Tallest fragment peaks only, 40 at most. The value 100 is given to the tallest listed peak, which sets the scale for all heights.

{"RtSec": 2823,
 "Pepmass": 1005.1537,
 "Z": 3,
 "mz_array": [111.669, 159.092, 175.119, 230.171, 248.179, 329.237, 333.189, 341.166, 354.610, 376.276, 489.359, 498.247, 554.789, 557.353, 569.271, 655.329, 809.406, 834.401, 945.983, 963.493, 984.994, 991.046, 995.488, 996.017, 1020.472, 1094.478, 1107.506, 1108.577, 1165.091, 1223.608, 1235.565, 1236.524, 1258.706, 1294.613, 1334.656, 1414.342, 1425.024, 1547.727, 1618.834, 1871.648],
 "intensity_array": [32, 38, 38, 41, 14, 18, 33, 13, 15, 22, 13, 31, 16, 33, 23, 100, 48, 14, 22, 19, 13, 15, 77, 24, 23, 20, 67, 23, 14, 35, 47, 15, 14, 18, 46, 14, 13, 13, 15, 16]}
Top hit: [TMT6plex]-DFYPGWLDATAGGVVQSGEQMLESAR
Confidence: strong, 90%
Next best: none found
Calculated monoisotopic mass: 3012.4490 Da | Precursor mass error: -3.2 ppm | Matched intensity: 62% | Backbone bonds with an ion: 14 of 25 | Measured neutral mass: 3012.439 Da
Fragment matches:
159.092: W immonium
175.119: y1
230.171: tag ion
333.189: y3
569.271: PGWLD internal
655.329: b3
809.406: b5
834.401: y7
995.488: b6
1020.472: y9
1107.506: y10
1108.577: b7
1223.608: b8
1235.565: y11
1294.613: b9
1334.656: y12
1547.727: y15

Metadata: TMT-labelled peptides; LC-MS/MS with Top10 HCD, isolation window 2, stepped collision energy 45, 60 min gradient. Digestion enzyme: trypsin. Fragmentation: HCD.